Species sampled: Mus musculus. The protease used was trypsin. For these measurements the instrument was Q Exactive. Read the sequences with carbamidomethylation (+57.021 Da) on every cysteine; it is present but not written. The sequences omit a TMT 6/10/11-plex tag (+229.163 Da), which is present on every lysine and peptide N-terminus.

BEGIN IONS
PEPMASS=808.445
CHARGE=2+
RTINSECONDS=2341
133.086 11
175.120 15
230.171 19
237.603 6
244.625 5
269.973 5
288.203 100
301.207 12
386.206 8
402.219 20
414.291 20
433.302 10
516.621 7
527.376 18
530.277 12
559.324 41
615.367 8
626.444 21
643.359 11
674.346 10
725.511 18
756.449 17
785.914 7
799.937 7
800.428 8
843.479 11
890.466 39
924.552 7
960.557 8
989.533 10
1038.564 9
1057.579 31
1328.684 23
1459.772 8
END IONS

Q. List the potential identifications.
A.
  GDQILSVN[+0.9840]GVDLR, 99%

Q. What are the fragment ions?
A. 175.120 is y1, 230.171 is whole tag, 288.203 is y2, 386.206 is y3-NH3, 402.219 is b2, 530.277 is b3, 559.324 is y5, 615.367 is a4, 643.359 is b4, 674.346 is y6, 756.449 is b5, 799.937 is parent-NH3++, 843.479 is b6, 1057.579 is b8, 1328.684 is b11

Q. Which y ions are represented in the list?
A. y1, y2, y5 and y6.

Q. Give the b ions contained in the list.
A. b2, b3, b4, b5, b6, b8 and b11.

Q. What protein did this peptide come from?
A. Disks large homolog 4 (Dlg4, Q62108), residues 356 to 368.

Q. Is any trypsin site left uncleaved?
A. The peptide contains none.